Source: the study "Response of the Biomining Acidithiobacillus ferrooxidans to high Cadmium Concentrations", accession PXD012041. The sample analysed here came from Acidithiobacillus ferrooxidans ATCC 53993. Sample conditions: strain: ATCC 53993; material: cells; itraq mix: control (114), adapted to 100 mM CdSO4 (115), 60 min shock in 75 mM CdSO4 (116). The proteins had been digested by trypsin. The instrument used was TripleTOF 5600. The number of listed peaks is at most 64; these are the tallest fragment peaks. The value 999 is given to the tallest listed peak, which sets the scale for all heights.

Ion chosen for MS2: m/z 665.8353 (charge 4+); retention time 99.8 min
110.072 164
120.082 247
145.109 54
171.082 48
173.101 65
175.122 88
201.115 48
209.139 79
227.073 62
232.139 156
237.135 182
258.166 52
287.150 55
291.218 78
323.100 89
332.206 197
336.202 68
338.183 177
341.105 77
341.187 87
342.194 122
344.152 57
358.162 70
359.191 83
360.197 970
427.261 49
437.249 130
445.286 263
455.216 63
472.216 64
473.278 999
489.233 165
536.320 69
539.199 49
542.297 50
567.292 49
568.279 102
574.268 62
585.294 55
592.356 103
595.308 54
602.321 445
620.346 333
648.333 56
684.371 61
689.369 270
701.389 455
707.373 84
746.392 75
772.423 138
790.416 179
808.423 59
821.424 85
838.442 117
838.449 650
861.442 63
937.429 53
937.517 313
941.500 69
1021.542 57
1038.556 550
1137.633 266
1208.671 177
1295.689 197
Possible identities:
#1 (itraq4)-SQIFSTAEDNQSAVTVHVLQGER [confident]
Chemical formula: C110[13C]3H182N33[15N]O40; Bonds covered: 16 of 22; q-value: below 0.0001; Protein: Chaperone protein DnaK (dnaK, B5ENA3); Precursor neutral mass: 2659.312 Da; Order taken from the database: A7-Q11, Q20-E22
Explained peaks:
110.072 164 imm H
120.082 247 imm F
145.109 54 intact tag
171.082 48 ?
173.101 65 ?
175.122 88 y1
201.115 48 ?
209.139 79 internal VH-CO
227.073 62 ?
232.139 156 b1
237.135 182 internal VH
258.166 52 ?
287.150 55 ?
291.218 78 ?
323.100 89 ?
332.206 197 a2
336.202 68 internal VHV
338.183 177 ?
341.105 77 ?
341.187 87 ?
342.194 122 b2-H2O
344.152 57 y3-NH3
358.162 70 ?
359.191 83 internal SAVT
360.197 970 b2
427.261 49 ?
437.249 130 internal VTVH
445.286 263 a3
455.216 63 ?
472.216 64 y4-NH3
473.278 999 b3
489.233 165 y4
536.320 69 ?
539.199 49 ?
542.297 50 ?
567.292 49 ?
568.279 102 ?
574.268 62 ?
585.294 55 y5-NH3
592.356 103 a4
595.308 54 ?
602.321 445 y5
620.346 333 b4
648.333 56 ?
684.371 61 y6-NH3
689.369 270 b5-H2O
701.389 455 y6
707.373 84 b5
746.392 75 ?
772.423 138 ?
790.416 179 b6-H2O
808.423 59 b6
821.424 85 y7-NH3
838.442 117 ?
838.449 650 y7
861.442 63 b7-H2O
937.429 53 ?
937.517 313 y8
941.500 69 ?
1021.542 57 y9-NH3
1038.556 550 y9
1137.633 266 y10
1208.671 177 y11
1295.689 197 y12